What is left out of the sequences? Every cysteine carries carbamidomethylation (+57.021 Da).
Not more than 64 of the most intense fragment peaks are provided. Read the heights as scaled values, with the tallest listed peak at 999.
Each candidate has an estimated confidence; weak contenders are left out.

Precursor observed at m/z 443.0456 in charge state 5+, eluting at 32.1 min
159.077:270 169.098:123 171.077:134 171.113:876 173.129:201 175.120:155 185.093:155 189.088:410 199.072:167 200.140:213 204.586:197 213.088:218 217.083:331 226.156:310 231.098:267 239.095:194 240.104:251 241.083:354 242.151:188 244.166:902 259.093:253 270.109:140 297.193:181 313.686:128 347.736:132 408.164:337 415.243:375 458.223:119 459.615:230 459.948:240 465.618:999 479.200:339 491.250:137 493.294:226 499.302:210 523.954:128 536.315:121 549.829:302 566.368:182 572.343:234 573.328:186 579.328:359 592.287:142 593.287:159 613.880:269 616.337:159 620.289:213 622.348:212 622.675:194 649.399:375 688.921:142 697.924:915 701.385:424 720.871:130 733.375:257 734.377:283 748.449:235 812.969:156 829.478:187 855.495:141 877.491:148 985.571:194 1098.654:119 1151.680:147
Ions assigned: 244.17 y2 +PK; 572.34 y5 +EAK; 701.39 y6 +E; 829.48 y7 +K; 415.24 y7^2; 985.57 y9 +GV; 493.29 y9^2; 1098.65 y10 +L; 549.83 y10^2; 613.88 y11^2 +K; 649.40 y12^2 +A; 697.92 y13^2 +P; 465.62 y13^3; 748.45 y14^2 +T; 499.30 y14^3; 812.97 y15^2 +E; 877.49 y16^2 +E; 171.11 b2 +AV; 242.15 b3 +A; 458.22 b5 +SE; 226.16 y2-18; 688.92 y13-18^2; 159.08 internal AS; 169.10 internal PA; 189.09 internal SE-28; 199.07 internal SE-18; 200.14 internal AK; 213.09 internal ET-18; 217.08 internal SE; 231.10 internal ET; 241.08 internal EE-18; 259.09 internal EE; 297.19 internal PAK; 566.37 internal PAKLGV
Best candidate: AVASEEETPAKLGVKEEAKPK (high)
Modified residues: none
Formula: C96H163N25O34
Calculated mass: 2210.1794 Da
Error: +5.5 ppm
Backbone bonds with an ion: 14 of 20
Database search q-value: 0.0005
Protein match: Neurofilament heavy polypeptide (Nefh, P19246)
Organism: Mus musculus
Observed mass: 2210.192 Da

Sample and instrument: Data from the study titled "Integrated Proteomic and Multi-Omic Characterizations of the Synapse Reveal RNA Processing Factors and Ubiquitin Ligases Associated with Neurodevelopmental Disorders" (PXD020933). Species listed for the study: Homo sapiens and Mus musculus. Sample details: material: cortex; genotype: wild type; treatment: immunoprecipitation with anti-CUL3; time: adult; extract: immunoprecipitate. The proteins underwent trypsin digestion. Mass spectrometer: Q Exactive. Fragmentation method: HCD.